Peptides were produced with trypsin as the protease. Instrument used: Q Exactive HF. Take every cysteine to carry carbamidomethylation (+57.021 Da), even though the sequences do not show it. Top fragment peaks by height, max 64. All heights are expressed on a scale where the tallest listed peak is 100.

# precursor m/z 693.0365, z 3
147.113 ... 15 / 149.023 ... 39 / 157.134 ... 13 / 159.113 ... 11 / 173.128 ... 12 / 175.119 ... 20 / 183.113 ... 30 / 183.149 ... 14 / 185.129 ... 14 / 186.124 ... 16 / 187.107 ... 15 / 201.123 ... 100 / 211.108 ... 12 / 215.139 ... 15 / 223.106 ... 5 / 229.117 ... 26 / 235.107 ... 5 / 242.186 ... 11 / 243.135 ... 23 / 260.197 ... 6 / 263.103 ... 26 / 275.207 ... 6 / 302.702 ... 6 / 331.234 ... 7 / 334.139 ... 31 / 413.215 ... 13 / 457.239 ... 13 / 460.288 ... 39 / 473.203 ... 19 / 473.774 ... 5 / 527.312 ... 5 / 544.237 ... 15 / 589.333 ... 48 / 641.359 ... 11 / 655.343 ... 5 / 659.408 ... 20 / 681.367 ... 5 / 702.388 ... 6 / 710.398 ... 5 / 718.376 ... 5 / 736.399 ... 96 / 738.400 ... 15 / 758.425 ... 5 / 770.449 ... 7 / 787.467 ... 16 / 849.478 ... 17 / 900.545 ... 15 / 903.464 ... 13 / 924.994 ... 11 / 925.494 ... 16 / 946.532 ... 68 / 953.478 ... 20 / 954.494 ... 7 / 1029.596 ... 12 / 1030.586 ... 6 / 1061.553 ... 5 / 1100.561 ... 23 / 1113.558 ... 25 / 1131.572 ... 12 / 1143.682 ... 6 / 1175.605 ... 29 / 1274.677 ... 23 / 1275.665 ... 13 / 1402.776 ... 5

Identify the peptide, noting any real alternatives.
{"EVFDALKVNDPLFETALR": "99%"}

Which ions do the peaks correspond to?
201.123: a2
736.399: y6
946.532: y8
589.333: y5
460.288: y4
334.139: internal FDA
1175.605: y10
229.117: b2
263.103: internal FD
1113.558: b10-H2O
1274.677: y11
175.119: y1
473.203: b4-H2O
849.478: y7
925.494: y16++ isotope
544.237: b5-H2O
185.129: internal AL
457.239: internal KVND
157.134: internal AL-CO
1131.572: b10
211.108: b2-H2O
242.186: internal LK
924.994: y16++
473.774: y8++
718.376: y6-H2O
1402.776: y12
1061.553: y9
235.107: internal FD-CO
758.425: y13++

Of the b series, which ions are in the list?
b2 and b10.

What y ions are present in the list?
y1, y4, y5, y6, y7, y8, y9, y10, y11, y12, y13 and y16.

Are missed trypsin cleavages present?
missed=1; after K7.